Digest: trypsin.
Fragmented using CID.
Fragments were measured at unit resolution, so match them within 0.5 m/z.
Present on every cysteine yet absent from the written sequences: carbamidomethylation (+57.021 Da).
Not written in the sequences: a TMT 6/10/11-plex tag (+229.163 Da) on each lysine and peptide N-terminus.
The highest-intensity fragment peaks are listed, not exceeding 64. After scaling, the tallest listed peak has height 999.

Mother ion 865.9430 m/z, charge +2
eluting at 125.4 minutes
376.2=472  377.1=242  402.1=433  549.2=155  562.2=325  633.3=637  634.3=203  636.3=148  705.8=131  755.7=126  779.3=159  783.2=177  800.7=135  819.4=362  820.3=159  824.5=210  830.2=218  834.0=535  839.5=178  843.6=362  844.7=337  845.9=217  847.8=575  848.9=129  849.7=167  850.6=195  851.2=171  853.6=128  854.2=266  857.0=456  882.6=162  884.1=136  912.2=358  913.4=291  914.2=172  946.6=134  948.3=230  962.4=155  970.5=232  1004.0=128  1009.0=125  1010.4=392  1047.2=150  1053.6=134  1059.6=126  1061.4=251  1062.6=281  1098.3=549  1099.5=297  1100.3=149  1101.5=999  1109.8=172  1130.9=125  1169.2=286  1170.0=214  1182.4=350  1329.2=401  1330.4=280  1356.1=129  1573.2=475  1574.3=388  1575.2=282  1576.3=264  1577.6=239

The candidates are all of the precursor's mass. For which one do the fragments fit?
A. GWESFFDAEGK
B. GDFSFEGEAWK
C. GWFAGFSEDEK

GDFSFEGEAWK (B). Compare the matched b and y ions: 5 for A, 14 for B and 1 for C.

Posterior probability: 0.99
Labelled peaks:
376.2	y1
562.2	y2
633.3	y3
819.4	y5
948.3	y6
1182.4	y8
1329.2	y9
402.1	b2
549.2	b3
636.3	b4
783.2	b5
912.2	b6
1098.3	b8
1169.2	b9
857.0	p-H2O++
634.3	y3 isotope
820.3	y5 isotope
1099.5	b8 isotope
1170.0	b9 isotope
1330.4	y9 isotope